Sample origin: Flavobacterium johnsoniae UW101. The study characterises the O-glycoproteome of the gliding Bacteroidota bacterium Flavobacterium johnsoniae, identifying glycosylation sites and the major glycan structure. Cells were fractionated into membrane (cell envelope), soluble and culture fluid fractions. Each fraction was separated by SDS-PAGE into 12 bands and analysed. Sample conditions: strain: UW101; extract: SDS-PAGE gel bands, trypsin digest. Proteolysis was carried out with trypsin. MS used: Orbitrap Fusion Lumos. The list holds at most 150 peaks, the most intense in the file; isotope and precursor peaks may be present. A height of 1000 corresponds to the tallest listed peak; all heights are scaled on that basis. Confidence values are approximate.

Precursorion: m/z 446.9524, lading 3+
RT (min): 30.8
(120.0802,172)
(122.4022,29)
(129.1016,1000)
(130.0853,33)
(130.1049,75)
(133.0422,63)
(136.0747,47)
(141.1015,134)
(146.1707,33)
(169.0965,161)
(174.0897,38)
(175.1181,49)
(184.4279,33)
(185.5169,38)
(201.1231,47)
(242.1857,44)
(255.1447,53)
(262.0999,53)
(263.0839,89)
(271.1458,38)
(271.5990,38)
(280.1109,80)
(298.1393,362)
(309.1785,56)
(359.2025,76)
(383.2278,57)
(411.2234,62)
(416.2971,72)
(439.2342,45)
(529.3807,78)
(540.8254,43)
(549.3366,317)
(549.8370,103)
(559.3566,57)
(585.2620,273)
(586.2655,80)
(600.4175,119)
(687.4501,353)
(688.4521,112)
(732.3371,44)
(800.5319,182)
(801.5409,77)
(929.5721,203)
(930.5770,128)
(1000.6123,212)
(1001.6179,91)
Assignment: IKPAEISAILRK
Est. probability: 0.99
Close rivals: n/a
Modifications: none
Precursor mass error: -3.1 ppm
Cleavages seen: 8 of 11
Protein match: ATP synthase subunit alpha (atpA, A5FL34)
Protein's organism: Flavobacterium johnsoniae
Peptide ends: one end was not made by the enzyme
Residues the ladder does not order: I1-K2, L10-K12
Peak labels: 416.2971 (y3) | 529.3807 (y4) | 600.4175 (y5) | 687.4501 (y6) | 800.5319 (y7) | 929.5721 (y8) | 1000.6123 (y9) | 549.3366 (y10++) | 242.1857 (b2) | 129.1016 (y1-H2O) | 130.0853 (y1-NH3) | 540.8254 (y10-NH3++) | 298.1393 (internal PAE) | 411.2234 (internal PAEI) | 130.1049 (y1-H2O M+1) | 549.8370 (y10++ M+1) | 688.4521 (y6 M+1) | 801.5409 (y7 M+1) | 930.5770 (y8 M+1) | 1001.6179 (y9 M+1)